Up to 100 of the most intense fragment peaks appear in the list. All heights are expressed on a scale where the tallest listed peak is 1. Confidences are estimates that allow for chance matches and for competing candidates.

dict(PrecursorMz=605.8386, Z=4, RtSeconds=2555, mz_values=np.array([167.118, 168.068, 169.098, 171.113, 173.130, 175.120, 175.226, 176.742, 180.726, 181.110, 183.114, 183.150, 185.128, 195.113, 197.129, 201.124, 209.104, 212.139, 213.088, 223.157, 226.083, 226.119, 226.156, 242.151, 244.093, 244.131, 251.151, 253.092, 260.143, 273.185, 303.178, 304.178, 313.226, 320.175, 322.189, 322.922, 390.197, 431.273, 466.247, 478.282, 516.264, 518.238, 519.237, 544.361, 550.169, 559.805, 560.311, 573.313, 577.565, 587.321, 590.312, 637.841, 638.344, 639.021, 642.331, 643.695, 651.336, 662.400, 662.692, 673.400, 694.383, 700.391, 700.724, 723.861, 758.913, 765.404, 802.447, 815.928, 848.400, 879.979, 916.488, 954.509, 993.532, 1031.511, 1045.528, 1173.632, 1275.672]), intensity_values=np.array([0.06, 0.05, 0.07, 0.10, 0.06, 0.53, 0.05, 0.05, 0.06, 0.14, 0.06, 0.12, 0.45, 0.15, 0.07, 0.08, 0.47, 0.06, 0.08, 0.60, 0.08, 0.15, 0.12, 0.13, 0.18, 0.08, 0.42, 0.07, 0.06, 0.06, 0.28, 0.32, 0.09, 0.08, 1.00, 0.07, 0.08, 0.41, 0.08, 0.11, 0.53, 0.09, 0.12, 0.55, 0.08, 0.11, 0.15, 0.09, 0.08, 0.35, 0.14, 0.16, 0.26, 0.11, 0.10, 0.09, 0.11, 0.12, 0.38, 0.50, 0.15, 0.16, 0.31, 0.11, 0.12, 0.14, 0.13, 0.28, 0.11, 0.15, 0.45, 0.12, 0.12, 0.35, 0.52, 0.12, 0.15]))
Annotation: [(175.120, "y(1) +R"), (303.178, "y(2) +Q"), (431.273, "y(3) +K"), (544.361, "y(4) +L"), (673.400, "y(5) +E"), (802.447, "y(6) +E"), (916.488, "y(7) +N"), (1045.528, "y(8) +E"), (1173.632, "y(9) +K"), (587.321, "y(9)^2"), (637.841, "y(10)^2 +T"), (694.383, "y(11)^2 +L"), (815.928, "y(13)^2 +DQ"), (879.979, "y(14)^2 +K"), (639.021, "y(16)^3 +GV"), (993.532, "y(17)^2 +A"), (662.692, "y(17)^3"), (700.391, "y(18)^3 +L"), (559.805, "y(19)^4 +H"), (577.565, "y(20)^4 +A"), (185.128, "b(2) +IA"), (322.189, "b(3) +H"), (662.400, "b(7)"), (167.118, "b(2)-H2O"), (304.178, "b(3)-H2O"), (181.110, "int AH-CO"), (209.104, "int AH"), (223.157, "int HL-CO"), (242.151, "int QL"), (244.093, "int DQ"), (244.131, "int KD"), (251.151, "int HL"), (700.724, "y(18)^3 iso1")]
First choice: IAHLAGVKDQLTKENEELKQR (very high, 99%)
Modifications: none
Theoretical neutral mass: 2419.3183 Da
Precursor error: +2.9 ppm
Matched intensity: 66%
Bonds covered: 18 of 20
Protein's organism: Homo sapiens
Order not fixed by the main ion series: G6-V7, D9-Q10

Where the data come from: Species of origin: Homo sapiens. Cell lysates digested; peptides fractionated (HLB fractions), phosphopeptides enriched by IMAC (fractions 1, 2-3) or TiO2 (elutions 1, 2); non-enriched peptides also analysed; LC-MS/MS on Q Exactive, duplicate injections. Recorded for this sample: material: cultured colon cancer cells; method: Q Exactive LC-MS/MS. Digestion protease: trypsin. Ion dissociation was performed by HCD.